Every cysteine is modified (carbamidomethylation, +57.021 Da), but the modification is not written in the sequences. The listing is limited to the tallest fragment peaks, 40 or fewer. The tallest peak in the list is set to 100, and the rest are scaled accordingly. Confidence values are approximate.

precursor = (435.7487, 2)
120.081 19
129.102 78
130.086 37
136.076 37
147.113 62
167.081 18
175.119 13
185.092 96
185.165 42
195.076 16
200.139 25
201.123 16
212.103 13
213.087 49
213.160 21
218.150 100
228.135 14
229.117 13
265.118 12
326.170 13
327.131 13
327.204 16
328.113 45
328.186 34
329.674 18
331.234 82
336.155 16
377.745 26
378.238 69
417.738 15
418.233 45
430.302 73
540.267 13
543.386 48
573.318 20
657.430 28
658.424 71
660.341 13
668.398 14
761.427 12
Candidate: DPN[Deamidated]IVIAK - firm
PTMs: deamidation on N3; Precursor error: -3.4 ppm; Matched intensity: 68%; Backbone bonds with an ion: 7 of 7; Protein's organism: Homo sapiens; Neutral mass: 869.483 Da; Residues the ladder does not order: none
Marked peaks: y1-18 129.102 | y1-17 130.086 | y1 147.113 | a2 185.092 | internal-IV-28 185.165 | b2-18 195.076 | y2-18 200.139 | y2-17 201.123 | b2 213.087 | internal-IV 213.160 | y2 218.150 | internal-N[Deamidated]I 229.117 | internal-PN[Deamidated]I 326.170 | b3 328.113 | internal-N[Deamidated]IV 328.186 | y3 331.234 | y7(2+) 378.238 | y4 430.302 | b5 540.267 | y5 543.386

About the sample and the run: Taxonomy: Homo sapiens. Protein cleavage by trypsin. Method used for fragmentation: HCD.